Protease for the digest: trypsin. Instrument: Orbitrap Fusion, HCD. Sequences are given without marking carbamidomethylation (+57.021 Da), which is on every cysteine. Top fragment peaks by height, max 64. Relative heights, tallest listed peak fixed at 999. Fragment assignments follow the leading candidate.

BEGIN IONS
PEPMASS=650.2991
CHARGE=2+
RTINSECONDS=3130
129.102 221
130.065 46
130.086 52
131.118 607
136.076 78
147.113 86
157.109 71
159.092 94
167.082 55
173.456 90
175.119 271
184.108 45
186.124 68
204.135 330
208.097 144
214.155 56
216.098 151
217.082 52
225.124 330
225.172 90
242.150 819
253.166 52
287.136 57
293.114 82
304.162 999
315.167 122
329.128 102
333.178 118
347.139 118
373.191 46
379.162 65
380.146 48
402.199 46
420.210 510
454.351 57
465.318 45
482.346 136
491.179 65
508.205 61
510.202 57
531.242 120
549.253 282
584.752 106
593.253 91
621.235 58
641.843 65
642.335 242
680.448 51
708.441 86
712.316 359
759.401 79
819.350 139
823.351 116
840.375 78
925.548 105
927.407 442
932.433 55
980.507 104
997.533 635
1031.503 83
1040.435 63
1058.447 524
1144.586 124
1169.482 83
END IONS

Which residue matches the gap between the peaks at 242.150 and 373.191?
The gap amounts to 131.041; the matching residue is methionine (M) at residue mass 131.040.

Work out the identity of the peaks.
147.11 = y1, 204.14 = y2, 333.18 = y3, 420.21 = y4, 549.25 = y5, 712.32 = y6, 840.38 = y7, 927.41 = y8, 1058.45 = y9, 242.15 = b2, 373.19 = b3, 129.10 = y1-H2O, 130.09 = y1-NH3, 186.12 = y2-H2O, 315.17 = y3-H2O, 402.20 = y4-H2O, 531.24 = y5-H2O, 823.35 = y7-NH3, 1040.44 = y9-H2O, 1169.48 = y10-NH3, 584.75 = y10-H2O 2+, 225.12 = b2-NH3, 214.16 = a2, 216.10 = internal-SQ, 217.08 = internal-ES, 293.11 = internal-YE, 329.13 = internal-QMS-H2O, 347.14 = internal-QMS, 379.16 = internal-SQY, 380.15 = internal-YES, 508.21 = internal-SQYE, 510.20 = internal-MSQY, 136.08 = immonium Y

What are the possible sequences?
* LQMSQYESEGK [firm, 99%]
Probable second peptide in the scan: RIVLPESSDER (2+), giving 175.12 = y1, 304.16 = y2, 482.35 = b4, 593.25 = y5, 708.44 = b6, 819.35 = y7, 932.43 = y8, 997.53 = b9, 1031.50 = y9, 1144.59 = y10